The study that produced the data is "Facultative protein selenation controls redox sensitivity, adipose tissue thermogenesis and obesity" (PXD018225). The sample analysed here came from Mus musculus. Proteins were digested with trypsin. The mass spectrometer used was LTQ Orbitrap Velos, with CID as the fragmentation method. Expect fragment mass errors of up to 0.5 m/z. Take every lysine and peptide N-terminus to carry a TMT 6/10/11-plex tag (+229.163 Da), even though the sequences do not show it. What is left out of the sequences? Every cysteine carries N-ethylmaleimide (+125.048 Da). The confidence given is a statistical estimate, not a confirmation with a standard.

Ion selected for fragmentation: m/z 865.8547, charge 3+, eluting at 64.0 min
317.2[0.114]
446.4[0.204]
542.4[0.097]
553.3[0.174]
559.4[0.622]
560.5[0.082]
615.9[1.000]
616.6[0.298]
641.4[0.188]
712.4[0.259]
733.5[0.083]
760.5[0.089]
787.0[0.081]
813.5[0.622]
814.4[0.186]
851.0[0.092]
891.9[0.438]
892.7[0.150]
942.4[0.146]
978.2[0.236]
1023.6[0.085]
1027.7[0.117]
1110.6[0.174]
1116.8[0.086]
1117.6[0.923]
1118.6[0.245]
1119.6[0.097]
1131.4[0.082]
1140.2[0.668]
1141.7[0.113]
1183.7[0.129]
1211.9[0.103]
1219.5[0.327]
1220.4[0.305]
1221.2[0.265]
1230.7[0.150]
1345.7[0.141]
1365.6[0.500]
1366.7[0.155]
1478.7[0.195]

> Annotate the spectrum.
* 317.2 = b1
* 446.4 = y4++
* 542.4 = b3
* 559.4 = y6++
* 615.9 = y7++
* 641.4 = b4
* 712.4 = b5
* 733.5 = y2
* 760.5 = y17+++
* 787.0 = y10++
* 813.5 = b6
* 814.4 = b6 iso1
* 891.9 = y12++
* 942.4 = y13++
* 978.2 = y14++
* 1023.6 = b8
* 1027.7 = y15++
* 1110.6 = b17++
* 1117.6 = y6
* 1118.6 = y6 iso1
* 1140.2 = y17++
* 1230.7 = y7
* 1345.7 = y8
* 1365.6 = b11
* 1366.7 = b11 iso1
* 1478.7 = b12

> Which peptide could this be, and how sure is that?
SPQVATPLNLDLPESAKK [0.99]

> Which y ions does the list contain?
y2, y4, y6, y7, y8, y10, y12, y13, y14, y15 and y17.